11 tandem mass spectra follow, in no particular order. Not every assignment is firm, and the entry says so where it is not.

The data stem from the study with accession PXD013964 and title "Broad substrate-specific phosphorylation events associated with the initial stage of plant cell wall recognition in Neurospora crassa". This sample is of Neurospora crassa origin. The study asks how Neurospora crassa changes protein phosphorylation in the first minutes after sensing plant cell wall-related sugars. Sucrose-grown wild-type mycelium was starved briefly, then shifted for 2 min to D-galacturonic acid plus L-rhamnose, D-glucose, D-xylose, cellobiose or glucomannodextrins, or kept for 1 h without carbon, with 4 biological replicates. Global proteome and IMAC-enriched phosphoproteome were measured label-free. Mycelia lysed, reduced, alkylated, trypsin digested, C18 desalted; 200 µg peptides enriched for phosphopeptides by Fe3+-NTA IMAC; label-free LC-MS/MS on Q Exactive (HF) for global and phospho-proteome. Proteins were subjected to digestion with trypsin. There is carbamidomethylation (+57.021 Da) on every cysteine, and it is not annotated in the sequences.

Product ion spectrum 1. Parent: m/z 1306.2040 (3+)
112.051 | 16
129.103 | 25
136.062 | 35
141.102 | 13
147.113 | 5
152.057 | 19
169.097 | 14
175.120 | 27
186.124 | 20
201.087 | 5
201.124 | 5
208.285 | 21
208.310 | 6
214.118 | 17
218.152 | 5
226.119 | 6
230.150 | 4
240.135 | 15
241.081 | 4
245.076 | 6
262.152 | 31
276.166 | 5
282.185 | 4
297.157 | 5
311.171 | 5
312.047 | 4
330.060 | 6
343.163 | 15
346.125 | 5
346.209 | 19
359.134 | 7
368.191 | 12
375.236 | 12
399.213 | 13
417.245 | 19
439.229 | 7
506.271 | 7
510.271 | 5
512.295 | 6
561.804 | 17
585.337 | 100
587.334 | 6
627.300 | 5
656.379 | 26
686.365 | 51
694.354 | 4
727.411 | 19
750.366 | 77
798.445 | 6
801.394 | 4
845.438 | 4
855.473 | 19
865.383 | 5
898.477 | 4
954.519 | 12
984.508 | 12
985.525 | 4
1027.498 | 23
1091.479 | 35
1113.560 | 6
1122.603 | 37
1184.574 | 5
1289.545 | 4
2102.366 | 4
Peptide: LSVDET[+79.9663]KPAPAAAN[+0.9840]GNDS[+79.9663]DAESGDEEAEEGAAAPAAGAAK isolated at M+1
ID confidence: 60%
Could also be: LSVDET[+79.9663]KPAPAAANGN[+0.9840]DS[+79.9663]DAESGDEEAEEGAAAPAAGAAK isolated at M+1 (confidence 10%); LSVDETKPAPAAANGNDS[+79.9663]DAES[+79.9663]GDEEAEEGAAAPAAGAAK isolated at M+2 (confidence 5%)
Neutral mass: 3915.590 Da (M+1 peak)
Annotated peaks for the leading candidate:
* 147.113 = y1 +K
* 218.152 = y2 +A
* 346.209 = y4 +GA
* 417.245 = y5 +A
* 585.337 = y7 +PA
* 656.379 = y8 +A
* 727.411 = y9 +A
* 798.445 = y10 +A
* 855.473 = y11 +G
* 984.508 = y12 +E
* 1113.560 = y13 +E
* 1184.574 = y14 +A
* 201.124 = b2 +LS
* 129.103 = y1-H2O
* 282.185 = b3-H2O
* 627.300 = b6-H3PO4
* 214.118 = internal AAA
* 240.135 = internal APA
* 297.157 = internal PAAG
* 311.171 = internal APAA
* 368.191 = internal PAAGA
* 439.229 = internal PAAGAA

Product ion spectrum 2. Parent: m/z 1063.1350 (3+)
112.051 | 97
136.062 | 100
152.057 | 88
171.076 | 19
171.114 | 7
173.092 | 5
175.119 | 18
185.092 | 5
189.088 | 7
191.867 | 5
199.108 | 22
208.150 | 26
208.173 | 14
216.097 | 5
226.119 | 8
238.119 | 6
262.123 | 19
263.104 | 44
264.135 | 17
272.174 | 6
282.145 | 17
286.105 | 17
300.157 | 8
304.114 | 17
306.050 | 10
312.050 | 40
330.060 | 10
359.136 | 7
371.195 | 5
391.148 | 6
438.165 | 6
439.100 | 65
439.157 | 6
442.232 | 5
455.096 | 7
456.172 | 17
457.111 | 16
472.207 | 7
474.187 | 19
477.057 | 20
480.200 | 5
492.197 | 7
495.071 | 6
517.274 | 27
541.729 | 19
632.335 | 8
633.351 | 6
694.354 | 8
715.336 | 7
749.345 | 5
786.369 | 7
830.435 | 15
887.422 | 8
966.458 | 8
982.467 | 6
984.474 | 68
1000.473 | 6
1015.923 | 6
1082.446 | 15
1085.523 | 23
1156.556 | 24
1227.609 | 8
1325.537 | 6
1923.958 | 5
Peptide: STDSTPAPTESTTSQPTTAAATPTAES[+79.9663]GPSTR isolated at M+1
ID confidence: 85%
Calculated monoisotopic mass: 3185.3885 Da; Explained intensity: 32%; Bonds covered: 8 of 31; Taxon: Neurospora crassa; Neutral mass: 3186.383 Da (M+1 peak); Order taken from the database: S1-T2, P6-T17, T18-T22, P23-S27, G28-T31
Annotated peaks:
* 175.119 = y1 +R
* 517.274 = y5
* 1082.446 = y10
* 541.729 = y10 2+
* 749.345 = y15 2+
* 189.088 = b2 +ST
* 304.114 = b3 +D
* 391.148 = b4 +S
* 492.197 = b5 +T
* 715.336 = y7-H3PO4
* 786.369 = y8-H3PO4
* 887.422 = y9-H3PO4
* 984.474 = y10-H3PO4
* 1085.523 = y11-H3PO4
* 1156.556 = y12-H3PO4
* 1227.609 = y13-H3PO4
* 171.076 = b2-H2O
* 286.105 = b3-H2O
* 474.187 = b5-H2O
* 282.145 = internal PTT-H2O
* 300.157 = internal PTT
* 371.195 = internal PTTA
* 442.232 = internal PTTAA

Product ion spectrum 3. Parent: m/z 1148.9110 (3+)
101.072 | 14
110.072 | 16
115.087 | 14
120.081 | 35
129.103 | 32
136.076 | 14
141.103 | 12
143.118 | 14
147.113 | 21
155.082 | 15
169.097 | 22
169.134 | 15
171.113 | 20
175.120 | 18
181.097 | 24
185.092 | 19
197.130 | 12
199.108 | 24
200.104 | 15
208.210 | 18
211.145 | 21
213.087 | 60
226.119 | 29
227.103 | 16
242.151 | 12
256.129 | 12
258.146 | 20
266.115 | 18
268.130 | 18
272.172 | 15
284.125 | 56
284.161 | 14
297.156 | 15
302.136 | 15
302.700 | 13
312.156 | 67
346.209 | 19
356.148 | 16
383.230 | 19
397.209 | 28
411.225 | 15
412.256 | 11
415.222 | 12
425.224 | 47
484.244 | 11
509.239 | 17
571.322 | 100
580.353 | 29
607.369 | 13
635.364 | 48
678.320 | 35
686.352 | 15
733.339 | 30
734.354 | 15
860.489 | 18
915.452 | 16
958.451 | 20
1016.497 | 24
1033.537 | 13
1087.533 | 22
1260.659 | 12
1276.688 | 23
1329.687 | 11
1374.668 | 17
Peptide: AVSPAVIHEEVQSPTLPDVVPEEVELPAS[+79.9663]PVK isolated at M+2
ID confidence: 90%
Calculated monoisotopic mass: 3441.7320 Da; Explained intensity: 21%; Bonds covered: 7 of 31; Taxon: Neurospora crassa; Neutral mass: 3443.711 Da (M+2 peak); Order taken from the database: A1-V2, P4-E10, V11-Q12, S13-V20, P21-L26, P27-V31
Annotated peaks:
* 147.113 = y1 +K
* 678.320 = y6
* 1374.668 = y12
* 171.113 = b2 +AV
* 258.146 = b3 +S
* 1033.537 = b10
* 1260.659 = b12 +VQ
* 129.103 = y1-H2O
* 412.256 = y4-H3PO4
* 242.151 = y5-H3PO4 2+
* 580.353 = y6-H3PO4
* 1276.688 = y12-H3PO4
* 1329.687 = b13-H2O
* 143.118 = a2
* 101.072 = imm Q
* 110.072 = imm H

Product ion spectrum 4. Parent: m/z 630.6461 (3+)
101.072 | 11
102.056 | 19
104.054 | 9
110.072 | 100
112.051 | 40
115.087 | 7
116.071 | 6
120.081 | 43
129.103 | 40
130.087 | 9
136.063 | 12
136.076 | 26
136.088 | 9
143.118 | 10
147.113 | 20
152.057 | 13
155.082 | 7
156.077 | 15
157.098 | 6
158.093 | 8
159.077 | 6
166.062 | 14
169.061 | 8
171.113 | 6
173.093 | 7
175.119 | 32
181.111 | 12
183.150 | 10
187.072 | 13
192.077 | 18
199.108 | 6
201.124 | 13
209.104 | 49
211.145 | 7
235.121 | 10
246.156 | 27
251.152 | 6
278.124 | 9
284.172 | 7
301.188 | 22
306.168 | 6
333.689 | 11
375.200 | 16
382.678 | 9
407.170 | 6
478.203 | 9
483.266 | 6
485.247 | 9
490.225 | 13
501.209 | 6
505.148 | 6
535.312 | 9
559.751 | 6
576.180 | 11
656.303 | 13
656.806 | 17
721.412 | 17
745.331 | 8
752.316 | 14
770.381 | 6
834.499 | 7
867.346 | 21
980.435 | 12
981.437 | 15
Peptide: KRES[+79.9663]QMSQLSVTSSIK isolated at M+1
ID confidence: 70%
Could also be: KRESQMS[+79.9663]QLSVTSSIK isolated at M+1 (confidence 20%)
The peaks do not settle the modification site.
Taxon: Neurospora crassa; Neutral mass: 1888.916 Da (M+1 peak)
Annotated peaks for the leading candidate:
* 147.113 = y1 +K
* 535.312 = y5
* 721.412 = y7 +SV
* 834.499 = y8 +L
* 129.103 = y1-H2O
* 130.087 = y1-NH3
* 483.266 = b4-H3PO4
* 306.168 = b5-H3PO4 2+
* 101.072 = imm Q
* 102.056 = imm E
* 104.054 = imm M

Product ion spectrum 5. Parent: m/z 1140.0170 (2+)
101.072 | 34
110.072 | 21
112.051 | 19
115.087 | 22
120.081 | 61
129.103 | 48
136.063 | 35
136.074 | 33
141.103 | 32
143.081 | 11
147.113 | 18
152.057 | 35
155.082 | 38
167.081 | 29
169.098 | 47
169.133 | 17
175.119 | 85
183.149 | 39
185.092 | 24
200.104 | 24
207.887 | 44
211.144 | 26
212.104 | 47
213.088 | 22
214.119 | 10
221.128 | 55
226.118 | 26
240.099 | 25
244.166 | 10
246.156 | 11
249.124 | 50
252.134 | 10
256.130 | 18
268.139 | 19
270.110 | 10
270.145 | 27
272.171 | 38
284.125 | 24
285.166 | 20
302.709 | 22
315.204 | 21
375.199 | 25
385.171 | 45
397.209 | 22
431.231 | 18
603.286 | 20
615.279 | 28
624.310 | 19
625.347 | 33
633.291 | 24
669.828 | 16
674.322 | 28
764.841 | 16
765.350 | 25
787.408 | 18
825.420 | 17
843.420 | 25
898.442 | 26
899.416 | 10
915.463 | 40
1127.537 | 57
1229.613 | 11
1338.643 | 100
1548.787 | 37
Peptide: TFLS[+79.9663]SDPLPNPDQLANNEAR
ID confidence: 75%
Could also be: TFLSS[+79.9663]DPLPNPDQLANNEAR (confidence 20%)
The peaks do not settle the modification site.
Taxon: Neurospora crassa; Neutral mass: 2278.019 Da
Annotated peaks for the leading candidate:
* 175.119 = y1 +R
* 246.156 = y2 +A
* 375.199 = y3 +E
* 603.286 = y5 +NN
* 674.322 = y6 +A
* 787.408 = y7 +L
* 915.463 = y8 +Q
* 1127.537 = y10 +PD
* 1338.643 = y12 +PN
* 669.828 = y12 2+
* 1548.787 = y14 +PL
* 249.124 = b2 +TF
* 898.442 = y8-NH3
* 431.231 = b4-H3PO4
* 633.291 = b6-H3PO4
* 843.420 = b8-H3PO4
* 221.128 = a2
* 101.072 = imm Q
* 120.081 = imm F

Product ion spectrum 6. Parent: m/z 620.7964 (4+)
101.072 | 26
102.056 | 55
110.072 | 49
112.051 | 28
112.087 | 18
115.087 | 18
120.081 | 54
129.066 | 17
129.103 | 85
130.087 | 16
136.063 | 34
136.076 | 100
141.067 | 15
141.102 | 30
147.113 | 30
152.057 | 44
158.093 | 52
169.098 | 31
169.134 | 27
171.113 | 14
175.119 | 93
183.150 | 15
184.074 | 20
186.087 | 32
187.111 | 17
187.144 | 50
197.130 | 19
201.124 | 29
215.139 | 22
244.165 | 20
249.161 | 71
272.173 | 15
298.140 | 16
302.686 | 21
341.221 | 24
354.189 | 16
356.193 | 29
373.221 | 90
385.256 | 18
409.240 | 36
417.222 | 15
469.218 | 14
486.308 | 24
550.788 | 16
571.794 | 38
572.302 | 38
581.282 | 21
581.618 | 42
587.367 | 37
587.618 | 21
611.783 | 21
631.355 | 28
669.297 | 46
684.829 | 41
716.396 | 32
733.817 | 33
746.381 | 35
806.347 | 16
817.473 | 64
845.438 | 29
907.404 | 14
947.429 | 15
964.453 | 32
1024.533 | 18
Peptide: RNT[+79.9663]DLRDSIADEPAEETLPTR isolated at M+1
ID confidence: 80%
Could also be: RNTDLRDS[+79.9663]IADEPAEETLPTR isolated at M+1 (confidence 20%)
The peaks do not settle the modification site.
Taxon: Neurospora crassa; Neutral mass: 2479.156 Da (M+1 peak)
Annotated peaks for the leading candidate:
* 175.119 = y1 +R
* 373.221 = y3 +PT
* 187.111 = y3 2+
* 486.308 = y4 +L
* 716.396 = y6 +ET
* 845.438 = y7 +E
* 571.794 = y10 2+ +EPA
* 611.783 = b10 2+
* 669.297 = b11 2+ +D
* 733.817 = b12 2+ +E
* 158.093 = y1-NH3
* 356.193 = y3-NH3
* 354.189 = b3-H3PO4
* 469.218 = b4-H3PO4
* 684.829 = b12-H3PO4 2+
* 298.140 = internal EPA
* 102.056 = imm E
* 112.087 = imm R-NH3

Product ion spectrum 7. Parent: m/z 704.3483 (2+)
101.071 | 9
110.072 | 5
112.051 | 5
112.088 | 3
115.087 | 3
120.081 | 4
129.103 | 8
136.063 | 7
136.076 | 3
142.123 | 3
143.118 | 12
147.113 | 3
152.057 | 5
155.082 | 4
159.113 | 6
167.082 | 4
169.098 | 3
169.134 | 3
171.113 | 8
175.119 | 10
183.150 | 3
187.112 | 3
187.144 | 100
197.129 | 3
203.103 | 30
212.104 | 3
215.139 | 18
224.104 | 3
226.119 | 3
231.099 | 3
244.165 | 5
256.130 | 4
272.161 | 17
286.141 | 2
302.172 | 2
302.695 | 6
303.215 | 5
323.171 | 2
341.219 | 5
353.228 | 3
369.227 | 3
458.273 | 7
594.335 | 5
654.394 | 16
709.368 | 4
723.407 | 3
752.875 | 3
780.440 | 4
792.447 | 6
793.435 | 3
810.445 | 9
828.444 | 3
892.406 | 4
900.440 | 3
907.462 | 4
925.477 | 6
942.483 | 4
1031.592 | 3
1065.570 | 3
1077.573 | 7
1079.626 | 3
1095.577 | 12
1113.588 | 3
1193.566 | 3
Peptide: TIGLDSS[+79.9663]PVRVPS
ID confidence: 80%
Could also be: TIGLDS[+79.9663]SPVRVPS (confidence 15%)
The peaks do not settle the modification site.
Taxon: Neurospora crassa; Neutral mass: 1406.682 Da
Annotated peaks for the leading candidate:
* 203.103 = y2 +PS
* 302.172 = y3 +V
* 458.273 = y4 +R
* 654.394 = y6 +PV
* 1193.566 = y11
* 215.139 = b2 +TI
* 272.161 = b3 +G
* 810.445 = y8-H3PO4
* 925.477 = y9-H3PO4
* 1095.577 = y11-H3PO4
* 197.129 = b2-H2O
* 187.144 = a2
* 244.165 = a3
* 143.118 = internal IG-CO
* 171.113 = internal IG
* 286.141 = internal GLD
* 353.228 = internal PVR
* 112.088 = imm R-NH3

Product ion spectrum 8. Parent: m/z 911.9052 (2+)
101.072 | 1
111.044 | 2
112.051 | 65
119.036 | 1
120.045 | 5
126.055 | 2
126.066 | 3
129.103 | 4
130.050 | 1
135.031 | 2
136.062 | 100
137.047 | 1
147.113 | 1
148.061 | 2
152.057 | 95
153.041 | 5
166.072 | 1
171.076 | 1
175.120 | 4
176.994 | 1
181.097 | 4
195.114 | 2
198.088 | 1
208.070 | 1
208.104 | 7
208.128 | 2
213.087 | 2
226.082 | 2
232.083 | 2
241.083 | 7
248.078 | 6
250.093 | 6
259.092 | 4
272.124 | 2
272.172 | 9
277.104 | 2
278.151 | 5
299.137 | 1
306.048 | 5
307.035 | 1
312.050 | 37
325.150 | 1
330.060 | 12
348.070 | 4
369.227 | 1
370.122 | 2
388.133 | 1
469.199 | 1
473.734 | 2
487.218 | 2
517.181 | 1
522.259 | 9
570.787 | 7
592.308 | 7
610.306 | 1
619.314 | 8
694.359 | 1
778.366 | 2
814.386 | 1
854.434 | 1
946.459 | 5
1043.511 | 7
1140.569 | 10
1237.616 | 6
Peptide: TSTNT[+79.9663]PPPPAADTGASTR isolated at M+1
ID confidence: 75%
Could also be: T[+79.9663]STNTPPPPAADTGASTR isolated at M+1 (confidence 5%)
The peaks do not settle the modification site.
Neutral mass: 1821.796 Da (M+1 peak)
Annotated peaks for the leading candidate:
* 175.120 = y1 +R
* 592.308 = y6
* 778.366 = y8 +AD
* 946.459 = y10 +PA
* 473.734 = y10 2+
* 1043.511 = y11 +P
* 522.259 = y11 2+
* 1140.569 = y12 +P
* 570.787 = y12 2+
* 1237.616 = y13 +P
* 619.314 = y13 2+
* 610.306 = y13-H2O 2+
* 171.076 = b2-H2O
* 272.124 = b3-H2O
* 487.218 = b5-H3PO4

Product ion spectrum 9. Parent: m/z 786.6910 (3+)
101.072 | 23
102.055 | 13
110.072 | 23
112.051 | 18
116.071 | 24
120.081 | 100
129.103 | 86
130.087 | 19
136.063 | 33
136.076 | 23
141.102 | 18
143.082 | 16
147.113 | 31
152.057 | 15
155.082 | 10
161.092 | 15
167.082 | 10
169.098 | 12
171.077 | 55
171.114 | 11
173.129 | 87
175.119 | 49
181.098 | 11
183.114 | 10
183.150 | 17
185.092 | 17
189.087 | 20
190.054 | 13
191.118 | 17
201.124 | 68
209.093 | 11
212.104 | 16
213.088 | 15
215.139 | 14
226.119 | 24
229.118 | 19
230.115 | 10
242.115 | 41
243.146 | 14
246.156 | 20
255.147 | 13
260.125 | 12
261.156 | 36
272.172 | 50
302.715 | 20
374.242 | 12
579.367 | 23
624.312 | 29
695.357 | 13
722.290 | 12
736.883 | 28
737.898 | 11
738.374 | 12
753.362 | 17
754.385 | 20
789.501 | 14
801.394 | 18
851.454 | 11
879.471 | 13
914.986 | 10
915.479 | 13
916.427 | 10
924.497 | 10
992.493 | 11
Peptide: TVVEETPDS[+79.9663]TGAVTHHEIEAR
ID confidence: 50%
Could also be: TVVEETPDST[+79.9663]GAVTHHEIEAR (confidence 25%)
The peaks do not settle the modification site.
Neutral mass: 2357.051 Da
Annotated peaks for the leading candidate:
* 175.119 = y1 +R
* 246.156 = y2 +A
* 754.385 = y6
* 992.493 = y8 +TH
* 201.124 = b2 +TV
* 801.394 = y15-H3PO4 2+
* 916.427 = y17-H3PO4 2+
* 183.114 = b2-H2O
* 738.374 = b7-H2O
* 173.129 = a2
* 212.104 = internal TGA-H2O
* 230.115 = internal TGA
* 102.055 = imm E
* 110.072 = imm H

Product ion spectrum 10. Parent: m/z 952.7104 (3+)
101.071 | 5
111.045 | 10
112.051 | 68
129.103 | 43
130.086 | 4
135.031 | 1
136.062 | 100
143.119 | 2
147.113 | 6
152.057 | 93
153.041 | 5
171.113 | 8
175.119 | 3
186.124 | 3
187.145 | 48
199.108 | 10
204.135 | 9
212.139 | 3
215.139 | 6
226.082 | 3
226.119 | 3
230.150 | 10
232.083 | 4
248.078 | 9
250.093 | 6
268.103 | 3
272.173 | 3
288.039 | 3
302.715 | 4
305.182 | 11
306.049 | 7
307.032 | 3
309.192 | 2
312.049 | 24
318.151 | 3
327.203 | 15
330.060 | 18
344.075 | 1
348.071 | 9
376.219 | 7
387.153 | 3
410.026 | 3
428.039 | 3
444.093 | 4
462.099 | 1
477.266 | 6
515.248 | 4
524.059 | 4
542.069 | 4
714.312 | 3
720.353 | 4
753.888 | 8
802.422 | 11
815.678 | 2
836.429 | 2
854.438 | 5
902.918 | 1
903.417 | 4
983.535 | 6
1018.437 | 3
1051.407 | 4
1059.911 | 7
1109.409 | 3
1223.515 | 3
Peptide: TLPT[+79.9663]KPSSDKGDDSDDNS[+79.9663]DNETATGK isolated at M+1
ID confidence: 25%
Could also be: TLPTKPSSDKGDDS[+79.9663]DDNS[+79.9663]DNETATGK isolated at M+1 (confidence 15%); TLPTKPS[+79.9663]SDKGDDSDDNS[+79.9663]DNETATGK isolated at M+1 (confidence 10%); TLPT[+79.9663]KPSSDKGDDS[+79.9663]DDNSDNETATGK isolated at M+1 (confidence 10%)
The peaks do not settle the modification site.
Neutral mass: 2855.109 Da (M+1 peak)
Annotated peaks for the leading candidate:
* 147.113 = y1 +K
* 204.135 = y2 +G
* 305.182 = y3 +T
* 376.219 = y4 +A
* 477.266 = y5 +T
* 720.353 = y7 +NE
* 215.139 = b2 +TL
* 129.103 = y1-H2O
* 130.086 = y1-NH3
* 186.124 = y2-H2O
* 1018.437 = y10-H3PO4
* 1109.409 = y21-NH3 2+
* 187.145 = a2

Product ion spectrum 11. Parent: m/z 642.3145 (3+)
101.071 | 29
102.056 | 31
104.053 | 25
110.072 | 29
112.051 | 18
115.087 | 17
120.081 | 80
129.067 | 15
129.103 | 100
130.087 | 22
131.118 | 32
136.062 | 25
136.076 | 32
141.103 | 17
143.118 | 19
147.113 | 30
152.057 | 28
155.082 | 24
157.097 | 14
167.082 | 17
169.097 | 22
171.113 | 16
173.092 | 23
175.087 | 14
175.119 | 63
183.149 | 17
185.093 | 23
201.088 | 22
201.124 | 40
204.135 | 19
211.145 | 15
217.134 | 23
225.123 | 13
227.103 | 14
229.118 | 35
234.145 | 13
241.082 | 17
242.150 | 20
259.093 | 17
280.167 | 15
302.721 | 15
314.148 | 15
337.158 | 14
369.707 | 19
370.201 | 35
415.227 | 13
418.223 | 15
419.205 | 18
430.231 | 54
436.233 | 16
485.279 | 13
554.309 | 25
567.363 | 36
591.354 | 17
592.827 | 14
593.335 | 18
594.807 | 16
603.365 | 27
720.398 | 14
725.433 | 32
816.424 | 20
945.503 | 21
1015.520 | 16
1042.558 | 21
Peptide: unknown
Neutral mass: 1923.922 Da